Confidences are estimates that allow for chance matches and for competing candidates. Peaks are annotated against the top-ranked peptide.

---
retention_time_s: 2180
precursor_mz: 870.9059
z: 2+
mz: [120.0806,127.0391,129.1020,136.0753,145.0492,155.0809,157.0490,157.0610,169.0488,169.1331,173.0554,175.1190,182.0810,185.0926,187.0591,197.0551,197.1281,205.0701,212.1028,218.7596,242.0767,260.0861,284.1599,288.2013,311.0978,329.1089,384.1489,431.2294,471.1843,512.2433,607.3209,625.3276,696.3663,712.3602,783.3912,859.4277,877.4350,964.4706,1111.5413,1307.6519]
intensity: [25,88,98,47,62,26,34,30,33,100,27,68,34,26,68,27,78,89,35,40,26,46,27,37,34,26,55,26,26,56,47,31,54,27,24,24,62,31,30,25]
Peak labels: [(182.08, "y1"), (877.44, "y8"), (964.47, "y9"), (1111.54, "y10"), (1307.65, "y12"), (173.06, "b2"), (260.09, "b3"), (859.43, "y8-H2O"), (242.08, "b3-H2O"), (329.11, "b4-H2O"), (284.16, "internal-SPV"), (384.15, "internal-PNGD"), (431.23, "internal-SPVF"), (512.24, "internal-PNGDK"), (625.33, "internal-PNGDKL"), (120.08, "imm(F)"), (136.08, "imm(Y)")]
Suggested sequence: GDSSSPVFSPNGDKLAY (strong, 90%)
Molecular formula: C76H113N19O28
Calculated mass: 1739.8002 Da
Mass error: -1.7 ppm
Explained intensity: 34%
Bonds covered: 7 of 16
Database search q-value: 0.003
Source protein: Dipeptidyl-peptidase 5 (AFUA_2G09030, P0C959)
Residues: 288-304
Observed mass: 1739.797 Da
Cleavage: one end was not made by the enzyme

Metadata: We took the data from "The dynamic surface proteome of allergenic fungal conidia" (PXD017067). Sample details: organism: Aspergillus fumigatus; strain: CEA17; genotype: wild type. The peptides result from digestion with trypsin. Fragmentation by HCD; spectra measured on Q Exactive.